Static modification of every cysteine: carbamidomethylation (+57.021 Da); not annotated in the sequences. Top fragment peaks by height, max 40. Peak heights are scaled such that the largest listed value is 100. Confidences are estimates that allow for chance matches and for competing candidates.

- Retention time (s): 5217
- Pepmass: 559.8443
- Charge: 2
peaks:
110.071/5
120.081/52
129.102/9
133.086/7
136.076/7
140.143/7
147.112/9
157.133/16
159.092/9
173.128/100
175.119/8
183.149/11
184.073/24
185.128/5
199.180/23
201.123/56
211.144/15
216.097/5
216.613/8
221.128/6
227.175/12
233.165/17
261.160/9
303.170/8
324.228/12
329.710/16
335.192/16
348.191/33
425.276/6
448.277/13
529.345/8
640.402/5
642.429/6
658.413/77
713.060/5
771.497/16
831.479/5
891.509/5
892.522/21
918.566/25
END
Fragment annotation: a2 173.128, y6 658.413, b2 201.123, immonium F 120.081, b3 348.191, y8 918.566, int(II-CO) 199.180, int(LF-CO) 233.165, y3 335.192, y7 771.497, y6(2+) 329.710, int(LP) 211.144, y4 448.277, int(LPI) 324.228, int(II) 227.175, int(LP-CO) 183.149, y1-H2O 129.102, y1 147.112, int(LF) 261.160, int(PIIT) 425.276, y6-H2O 640.402
Candidates:
1) SLFLPIITSK (confidence 99%)
PTMs: none | Intensity explained: 76% | Protein's organism: Phaffia rhodozyma | Measured neutral mass: 1117.674 Da | Order not shown by the fragments: S1-L2, P5-I6, T8-S9

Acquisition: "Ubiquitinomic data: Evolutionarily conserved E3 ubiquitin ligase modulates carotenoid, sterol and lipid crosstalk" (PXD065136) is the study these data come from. The origin of the sample is Phaffia rhodozyma. Conditions of this sample: strain: CBS 6938; material: cells; time: 12 h culture; extract: K-ε-GG ubiquitin remnant peptide enrichment. Digestion: trypsin. Which instrument and fragmentation? Q Exactive HF-X and HCD.